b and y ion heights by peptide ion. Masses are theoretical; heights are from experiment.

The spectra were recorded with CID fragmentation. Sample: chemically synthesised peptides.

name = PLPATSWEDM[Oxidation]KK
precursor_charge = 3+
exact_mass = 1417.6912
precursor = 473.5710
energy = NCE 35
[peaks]
211.1441 : 10 <b2>,
520.7395 : 1 <y8(2+)>,
556.2581 : 1 <y9(2+)>,
604.7844 : 100 <y10(2+)>,
661.3265 : 4 <y11(2+)>
//

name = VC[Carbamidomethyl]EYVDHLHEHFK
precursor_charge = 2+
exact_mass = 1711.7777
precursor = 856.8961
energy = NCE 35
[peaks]
260.1064 : 4 <b2>,
294.1812 : 7 <y2>,
389.1489 : 15 <b3>,
431.2401 : 29 <y3>,
452.1869 : 2 <b7(2+)>,
474.2459 : 4 <y7(2+)>,
508.7289 : 11 <b8(2+)>,
552.2123 : 22 <b4>,
560.2827 : 18 <y4>,
641.7797 : 4 <b10(2+)>,
651.2807 : 11 <b5>,
662.8253 : 24 <y10(2+)>,
697.3416 : 42 <y5>,
710.3091 : 45 <b11(2+)>,
727.3466 : 24 <y11(2+)>,
766.3076 : 35 <b6>,
783.8433 : 78 <b12(2+)>,
807.3619 : 18 <y12(2+)>,
810.4257 : 29 <y6>,
903.3665 : 18 <b7>,
947.4846 : 100 <y7>,
1016.4506 : 36 <b8>,
1062.5116 : 58 <y8>,
1153.5095 : 29 <b9>,
1161.5800 : 22 <y9>,
1282.5521 : 42 <b10>,
1324.6433 : 15 <y10>,
1419.6110 : 20 <b11>,
1453.6859 : 7 <y11>
//

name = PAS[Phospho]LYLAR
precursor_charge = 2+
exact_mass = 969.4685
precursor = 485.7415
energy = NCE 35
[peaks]
169.0972 : 4 <b2>,
175.1190 : 2 <y1>,
246.1561 : 3 <y2>,
336.0955 : 3 <b3>,
359.2401 : 8 <y3>,
437.2151 : 100 <y7(2+)>,
522.3035 : 14 <y4>,
612.2429 : 1 <b5>,
635.3875 : 7 <y5>,
802.3859 : 5 <y6>,
873.4230 : 1 <y7>
//

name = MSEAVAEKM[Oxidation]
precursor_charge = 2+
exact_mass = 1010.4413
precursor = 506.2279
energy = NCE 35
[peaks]
166.0532 : 7 <y1>,
219.0798 : 12 <b2>,
294.1482 : 17 <y2>,
348.1224 : 10 <b3>,
397.1917 : 6 <y7(2+)>,
419.1595 : 26 <b4>,
423.1908 : 19 <y3>,
440.7077 : 8 <y8(2+)>,
494.2279 : 100 <y4>,
518.2279 : 14 <b5>,
589.2650 : 9 <b6>,
593.2963 : 38 <y5>,
664.3334 : 27 <y6>,
718.3076 : 13 <b7>,
793.3760 : 23 <y7>,
846.4026 : 17 <b8>,
880.4081 : 14 <y8>
//

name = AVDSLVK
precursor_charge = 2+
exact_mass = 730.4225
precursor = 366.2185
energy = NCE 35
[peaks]
147.1128 : 3 <y1>,
171.1128 : 41 <b2>,
246.1812 : 2 <y2>,
286.1397 : 4 <b3>,
330.7000 : 2 <y6(2+)>,
446.2973 : 6 <y4>,
486.2558 : 2 <b5>,
561.3243 : 100 <y5>,
585.3243 : 5 <b6>,
660.3926 : 5 <y6>
//

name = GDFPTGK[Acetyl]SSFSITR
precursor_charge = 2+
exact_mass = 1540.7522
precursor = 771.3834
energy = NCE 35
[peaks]
276.1666 : 4 <y2>,
320.1241 : 1 <b3>,
389.2507 : 3 <y3>,
476.2827 : 11 <y4>,
518.2245 : 2 <b5>,
575.2460 : 2 <b6>,
611.8250 : 100 <y11(2+)>,
623.3511 : 6 <y5>,
685.3591 : 41 <y12(2+)>,
710.3832 : 11 <y6>,
745.3515 : 13 <b7>,
797.4152 : 33 <y7>,
832.3835 : 4 <b8>,
919.4156 : 3 <b9>,
967.5208 : 5 <y8>,
1024.5422 : 13 <y9>,
1066.4840 : 6 <b10>,
1125.5898 : 6 <y10>,
1153.5160 : 2 <b11>,
1222.6426 : 10 <y11>,
1266.6001 : 5 <b12>,
1367.6478 : 2 <b13>
//

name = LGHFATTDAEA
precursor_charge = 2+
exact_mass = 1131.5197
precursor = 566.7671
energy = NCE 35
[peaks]
219.0975 : 4 <y2>,
290.1347 : 3 <y3>,
308.1717 : 1 <b3>,
405.1616 : 2 <y4>,
422.2034 : 4 <b8(2+)>,
455.2401 : 4 <b4>,
457.7220 : 13 <b9(2+)>,
506.2093 : 5 <y5>,
510.2251 : 2 <y10(2+)>,
522.2433 : 100 <b10(2+)>,
526.2772 : 11 <b5>,
607.2570 : 4 <y6>,
627.3250 : 9 <b6>,
678.2941 : 2 <y7>,
728.3726 : 8 <b7>,
825.3625 : 4 <y8>,
843.3995 : 14 <b8>,
914.4366 : 34 <b9>,
1043.4792 : 2 <b10>
//

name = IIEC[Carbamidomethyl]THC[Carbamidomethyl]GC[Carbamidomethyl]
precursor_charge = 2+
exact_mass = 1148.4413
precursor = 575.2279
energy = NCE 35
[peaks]
179.0485 : 3 <y1>,
227.1754 : 20 <b2>,
236.0699 : 2 <y2>,
356.2180 : 5 <b3>,
396.1006 : 10 <y3>,
462.1439 : 16 <y7(2+)>,
486.2073 : 2 <b8(2+)>,
516.2487 : 4 <b4>,
518.6859 : 10 <y8(2+)>,
533.1595 : 9 <y4>,
617.2963 : 2 <b5>,
634.2072 : 8 <y5>,
754.3552 : 9 <b6>,
794.2379 : 27 <y6>,
914.3859 : 3 <b7>,
923.2805 : 100 <y7>,
971.4073 : 13 <b8>,
1036.3645 : 5 <y8>
//

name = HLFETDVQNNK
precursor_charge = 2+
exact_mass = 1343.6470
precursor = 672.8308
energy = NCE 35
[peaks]
251.1503 : 40 <b2>,
261.1557 : 2 <y2>,
375.1987 : 4 <y3>,
398.2187 : 5 <b3>,
485.7351 : 2 <b8(2+)>,
503.2572 : 4 <y4>,
527.2612 : 8 <b4>,
599.7780 : 1 <b10(2+)>,
602.3256 : 22 <y5>,
628.3090 : 3 <b5>,
717.3526 : 6 <y6>,
743.3359 : 18 <b6>,
818.4003 : 14 <y7>,
842.4043 : 10 <b7>,
947.4429 : 22 <y8>,
970.4629 : 8 <b8>,
1084.5059 : 4 <b9>,
1094.5112 : 100 <y9>,
1198.5487 : 2 <b10>,
1207.5953 : 14 <y10>
//

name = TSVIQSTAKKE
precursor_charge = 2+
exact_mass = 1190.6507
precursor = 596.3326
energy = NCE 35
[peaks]
189.0870 : 8 <b2>,
276.1554 : 36 <y2>,
288.1554 : 28 <b3>,
401.2395 : 12 <b4>,
404.2504 : 8 <y3>,
452.7585 : 24 <y8(2+)>,
458.7585 : 20 <b9(2+)>,
475.2875 : 8 <y4>,
502.2928 : 68 <y9(2+)>,
522.8060 : 100 <b10(2+)>,
529.2980 : 12 <b5>,
545.8088 : 28 <y10(2+)>,
576.3351 : 12 <y5>,
616.3301 : 4 <b6>,
663.3672 : 52 <y6>,
788.4149 : 16 <b8>,
791.4258 : 32 <y7>,
904.5098 : 44 <y8>,
916.5098 : 8 <b9>,
1003.5782 : 16 <y9>,
1044.6047 : 20 <b10>
//

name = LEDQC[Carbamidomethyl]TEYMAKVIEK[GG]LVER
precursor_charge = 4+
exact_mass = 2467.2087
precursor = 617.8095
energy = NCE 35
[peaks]
243.1339 : 12 <b2>,
258.6606 : 1 <y4(2+)>,
304.1616 : 8 <y2>,
358.1609 : 3 <b3>,
379.7296 : 6 <y5(2+)>,
403.2299 : 23 <y3>,
444.2509 : 2 <y6(2+)>,
477.2780 : 3 <y11(3+)>,
486.2195 : 4 <b4>,
500.7929 : 3 <y7(2+)>,
516.3140 : 15 <y4>,
531.6324 : 8 <y12(3+)>,
550.3271 : 2 <y8(2+)>,
574.6467 : 2 <y13(3+)>,
608.3292 : 8 <y14(3+)>,
646.2501 : 4 <b5>,
649.8932 : 30 <y10(2+)>,
651.6412 : 3 <b15(3+)>,
661.6728 : 5 <y15(3+)>,
685.2917 : 2 <b11(2+)>,
689.3359 : 3 <b16(3+)>,
704.3589 : 5 <y16(3+)>,
715.4134 : 36 <y11(2+)>,
722.3588 : 3 <b17(3+)>,
734.8260 : 6 <b12(2+)>,
742.7013 : 100 <y17(3+)>,
747.2978 : 4 <b6>,
758.4519 : 4 <y5>,
765.3729 : 2 <b18(3+)>,
785.7155 : 10 <y18(3+)>,
791.3680 : 5 <b13(2+)>,
796.9451 : 27 <y12(2+)>,
855.8893 : 5 <b14(2+)>,
861.4664 : 15 <y13(2+)>,
876.3404 : 11 <b7>,
887.4945 : 3 <y6>,
911.9902 : 3 <y14(2+)>,
976.9583 : 1 <b15(2+)>,
992.0056 : 16 <y15(2+)>,
1000.5786 : 3 <y7>,
1039.4037 : 6 <b8>,
1099.6470 : 1 <y8>
//

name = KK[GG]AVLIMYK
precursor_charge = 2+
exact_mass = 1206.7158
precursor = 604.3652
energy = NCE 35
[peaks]
271.1765 : 2 <b4(2+)>,
310.1761 : 46 <y2>,
327.7185 : 4 <b5(2+)>,
371.2401 : 37 <b2>,
384.2605 : 2 <b6(2+)>,
419.2488 : 1 <y7(2+)>,
441.2166 : 56 <y3>,
442.2773 : 18 <b3>,
449.7808 : 10 <b7(2+)>,
531.3124 : 6 <b8(2+)>,
540.3177 : 2 <y8(2+)>,
541.3456 : 19 <b4>,
554.3007 : 27 <y4>,
654.4297 : 20 <b5>,
667.3848 : 26 <y5>,
766.4532 : 24 <y6>,
767.5138 : 64 <b6>,
837.4903 : 100 <y7>,
898.5543 : 81 <b7>,
1061.6176 : 51 <b8>,
1079.6282 : 5 <y8>
//

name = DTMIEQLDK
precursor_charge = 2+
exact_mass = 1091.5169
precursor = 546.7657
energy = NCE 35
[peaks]
217.0819 : 18 <b2>,
262.1397 : 17 <y2>,
348.1224 : 27 <b3>,
373.2082 : 3 <y6(2+)>,
375.2238 : 11 <y3>,
438.7284 : 44 <y7(2+)>,
461.2065 : 39 <b4>,
489.2522 : 31 <y8(2+)>,
503.2824 : 23 <y4>,
590.2490 : 11 <b5>,
632.3250 : 100 <y5>,
718.3076 : 8 <b6>,
745.4091 : 81 <y6>,
831.3917 : 14 <b7>,
876.4495 : 59 <y7>,
946.4186 : 11 <b8>,
977.4972 : 1 <y8>
//

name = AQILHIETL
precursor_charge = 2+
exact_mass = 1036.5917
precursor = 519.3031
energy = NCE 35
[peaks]
200.1030 : 21 <b2>,
233.1496 : 43 <y2>,
282.1686 : 4 <b5(2+)>,
306.6712 : 1 <y5(2+)>,
313.1870 : 11 <b3>,
338.7107 : 3 <b6(2+)>,
362.1922 : 7 <y3>,
363.2133 : 5 <y6(2+)>,
403.2320 : 10 <b7(2+)>,
419.7553 : 5 <y7(2+)>,
426.2711 : 10 <b4>,
453.7558 : 93 <b8(2+)>,
475.2762 : 19 <y4>,
483.7846 : 20 <y8(2+)>,
563.3300 : 15 <b5>,
612.3351 : 17 <y5>,
676.4141 : 15 <b6>,
725.4192 : 27 <y6>,
805.4567 : 100 <b7>,
838.5033 : 57 <y7>,
906.5043 : 50 <b8>
//